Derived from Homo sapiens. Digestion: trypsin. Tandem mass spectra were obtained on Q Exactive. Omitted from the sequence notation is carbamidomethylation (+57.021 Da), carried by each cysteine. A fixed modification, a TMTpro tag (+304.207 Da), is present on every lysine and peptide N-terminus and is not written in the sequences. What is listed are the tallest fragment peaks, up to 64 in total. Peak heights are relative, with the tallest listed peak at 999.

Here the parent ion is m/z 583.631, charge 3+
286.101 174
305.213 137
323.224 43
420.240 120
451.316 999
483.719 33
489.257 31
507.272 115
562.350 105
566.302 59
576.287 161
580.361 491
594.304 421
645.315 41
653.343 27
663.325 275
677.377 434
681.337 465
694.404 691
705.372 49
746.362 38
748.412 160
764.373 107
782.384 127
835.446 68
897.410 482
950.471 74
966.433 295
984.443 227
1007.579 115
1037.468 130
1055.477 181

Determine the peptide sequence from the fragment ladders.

The precursor sits at m/z 583.631 with charge 3+, so the neutral mass is 1747.871 Da.

y series (read from the C-terminus; start 19.018, water plus a proton):
y1 451.316: +432.298 = K(+304.21)
y2 580.361: +129.045 = E
y3 694.404: +114.043 = N
From the last y ion up to MH+: 1054.47 = a stretch that the mass alone does not identify

Start at 1.007 (a proton) and follow the b series from the N-terminus:
b1 420.240: +419.233 = D with the terminal +304.21
b2 507.272: +87.032 = S
b3 594.304: +87.032 = S
b4 681.337: +87.033 = S
b5 782.384: +101.047 = T
b6 897.410: +115.026 = D
b7 984.443: +87.033 = S
b8 1055.477: +71.034 = A
MH+ minus water minus the last b ion: 675.39 = a stretch that the mass alone does not identify

Match: DSSSTDSANEK, calculated mass 1747.872 Da.

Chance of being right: 99%
Peak assignments:
- 305.213: whole tag
- 420.240: b_1
- 451.316: y_1
- 489.257: b_2-18
- 507.272: b_2
- 562.350: y_2-18
- 580.361: y_2
- 594.304: b_3
- 653.343: a_4
- 663.325: b_4-18
- 677.377: y_3-17
- 681.337: b_4
- 694.404: y_3
- 748.412: y_4-17
- 764.373: b_5-18
- 782.384: b_5
- 835.446: y_5-17
- 897.410: b_6
- 950.471: y_6-17
- 966.433: b_7-18
- 984.443: b_7
- 1037.468: b_8-18
- 1055.477: b_8